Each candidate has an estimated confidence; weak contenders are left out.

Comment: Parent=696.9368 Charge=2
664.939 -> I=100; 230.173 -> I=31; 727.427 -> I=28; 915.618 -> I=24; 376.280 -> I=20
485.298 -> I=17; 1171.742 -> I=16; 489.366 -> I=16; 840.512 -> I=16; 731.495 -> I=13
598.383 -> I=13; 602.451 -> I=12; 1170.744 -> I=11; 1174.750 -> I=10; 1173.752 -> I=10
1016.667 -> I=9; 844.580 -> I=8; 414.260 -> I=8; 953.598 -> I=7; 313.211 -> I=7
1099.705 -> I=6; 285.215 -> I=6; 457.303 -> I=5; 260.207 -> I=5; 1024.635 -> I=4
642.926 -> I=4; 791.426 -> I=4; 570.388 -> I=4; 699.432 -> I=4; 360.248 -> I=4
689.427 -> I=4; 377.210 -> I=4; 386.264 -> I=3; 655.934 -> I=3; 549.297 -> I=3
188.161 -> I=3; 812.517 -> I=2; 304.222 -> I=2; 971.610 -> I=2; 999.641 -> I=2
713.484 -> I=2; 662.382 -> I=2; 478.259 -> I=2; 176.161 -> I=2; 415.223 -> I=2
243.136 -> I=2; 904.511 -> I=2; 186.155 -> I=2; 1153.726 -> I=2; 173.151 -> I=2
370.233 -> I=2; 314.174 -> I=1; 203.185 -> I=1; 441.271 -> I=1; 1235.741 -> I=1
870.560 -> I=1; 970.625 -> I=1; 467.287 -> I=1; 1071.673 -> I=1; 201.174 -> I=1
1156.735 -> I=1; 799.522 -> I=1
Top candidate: (tmt)-M(ox)TAIEILK(tmt)
Certainty: 0.99
Chemical formula: C57[13C]8H115N11[15N]2O17S; Backbone bonds with an ion: 7 of 7; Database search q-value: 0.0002; Source protein: Ferric uptake regulator, Fur family (Dhaf_4078, B8FT71); Residues: 1-8; Measured neutral mass: 1391.859 Da; Order not shown by the fragments: none
Labelled peaks: {"whole tag": 230.173, "int. AIE": 314.174, "y1": 376.280, "b1": 377.210, "b2-CH4SO": 414.260, "int. TAIE": 415.223, "b2": 478.259, "b3-CH4SO": 485.298, "y2": 489.366, "b3": 549.297, "b4-CH4SO": 598.383, "y3": 602.451, "b4": 662.382, "prec-CH4SO^2": 664.939, "y4-H2O": 713.484, "b5-CH4SO": 727.427, "y4": 731.495, "b5": 791.426, "b6-CH4SO": 840.512, "y5": 844.580, "b6": 904.511, "y6": 915.618, "b7-CH4SO": 953.598, "y7-NH3": 999.641, "y7": 1016.667}

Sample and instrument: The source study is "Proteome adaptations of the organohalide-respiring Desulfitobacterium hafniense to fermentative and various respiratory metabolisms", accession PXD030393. Material from Desulfitobacterium hafniense DCB-2 was analysed. The sample: strain: DCB-2; material: cells; extract: OFF-Gel peptide fraction; fraction: 07. Digestion was done with trypsin. Fragmentation by HCD; spectra measured on Orbitrap Fusion Lumos.